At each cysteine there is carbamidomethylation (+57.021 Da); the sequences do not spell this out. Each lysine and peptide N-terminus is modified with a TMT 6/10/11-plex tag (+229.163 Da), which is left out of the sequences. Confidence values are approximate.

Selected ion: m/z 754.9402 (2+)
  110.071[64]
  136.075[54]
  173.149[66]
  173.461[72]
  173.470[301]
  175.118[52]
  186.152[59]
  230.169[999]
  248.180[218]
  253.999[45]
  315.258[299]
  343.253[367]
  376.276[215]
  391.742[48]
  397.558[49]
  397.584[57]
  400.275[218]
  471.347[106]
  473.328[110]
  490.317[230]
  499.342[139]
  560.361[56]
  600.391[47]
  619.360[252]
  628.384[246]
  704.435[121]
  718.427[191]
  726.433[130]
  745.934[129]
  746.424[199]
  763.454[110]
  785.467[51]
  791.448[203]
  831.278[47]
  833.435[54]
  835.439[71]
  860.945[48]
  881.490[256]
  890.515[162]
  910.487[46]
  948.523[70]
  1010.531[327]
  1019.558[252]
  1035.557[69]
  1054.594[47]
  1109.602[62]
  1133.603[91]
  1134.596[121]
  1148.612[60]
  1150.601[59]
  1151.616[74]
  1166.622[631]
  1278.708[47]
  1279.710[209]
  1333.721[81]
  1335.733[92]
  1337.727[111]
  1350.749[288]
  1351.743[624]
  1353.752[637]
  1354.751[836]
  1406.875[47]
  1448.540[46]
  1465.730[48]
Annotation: 136.075 immonium Y, 230.169 cleaved tag, 315.258 a1, 343.253 b1, 376.276 y1, 400.275 b2, 471.347 a3, 490.317 y2, 499.342 b3, 600.391 a4, 619.360 y3, 628.384 b4, 718.427 y4, 745.934 prec-H2O++, 746.424 prec-NH3++, 763.454 a5, 791.448 b5, 881.490 y5, 890.515 b6, 1010.531 y6, 1019.558 b7, 1109.602 y7, 1133.603 b8, 1148.612 y8-H2O, 1166.622 y8
Peptide: IGVEYVENK (confidence 99%)
Chemical formula: C63[13C]8H115N13[15N]2O20
Calculated mass: 1507.8652 Da
Mass error: +0.4 ppm
Explained intensity: 53%
Cleavages seen: 8 of 8
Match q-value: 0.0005
From protein: non-specific serine/threonine protein kinase (CTHT_0035130, G0S6P6)
Protein positions: 275-283
Protein's organism: Chaetomium thermophilum

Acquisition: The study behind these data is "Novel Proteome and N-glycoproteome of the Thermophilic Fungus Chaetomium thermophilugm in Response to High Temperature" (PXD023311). Sample organism: Thermochaetoides thermophila. Protein cleavage by trypsin. The instrument in this experiment was Q Exactive Plus; ions were fragmented by HCD.